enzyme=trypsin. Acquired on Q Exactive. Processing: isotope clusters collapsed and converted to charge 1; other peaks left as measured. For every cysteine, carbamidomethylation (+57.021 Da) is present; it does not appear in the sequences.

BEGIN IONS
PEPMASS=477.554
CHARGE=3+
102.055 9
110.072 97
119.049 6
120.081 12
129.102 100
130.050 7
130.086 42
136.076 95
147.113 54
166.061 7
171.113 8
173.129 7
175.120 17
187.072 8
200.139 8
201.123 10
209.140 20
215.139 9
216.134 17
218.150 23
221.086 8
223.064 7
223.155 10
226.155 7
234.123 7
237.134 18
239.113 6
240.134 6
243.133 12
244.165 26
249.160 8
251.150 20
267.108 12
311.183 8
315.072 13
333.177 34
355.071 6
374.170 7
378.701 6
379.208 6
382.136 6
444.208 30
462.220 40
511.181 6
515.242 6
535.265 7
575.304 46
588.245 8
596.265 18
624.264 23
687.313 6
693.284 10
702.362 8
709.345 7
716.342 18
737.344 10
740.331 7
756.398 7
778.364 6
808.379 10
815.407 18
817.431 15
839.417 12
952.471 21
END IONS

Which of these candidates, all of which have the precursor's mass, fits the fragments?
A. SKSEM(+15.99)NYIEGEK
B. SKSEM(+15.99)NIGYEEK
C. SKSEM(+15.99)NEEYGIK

A fits best.

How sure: confident, 99%
Fragment ions:
102.055,imm E
129.102,y(1)-H2O
130.086,y(1)-NH3
136.076,imm Y
147.113,y(1)
216.134,b(2)
333.177,y(3)
444.208,y(4)-H2O
462.220,y(4)
515.242,b(5)-CH4SO
575.304,y(5)
693.284,b(6)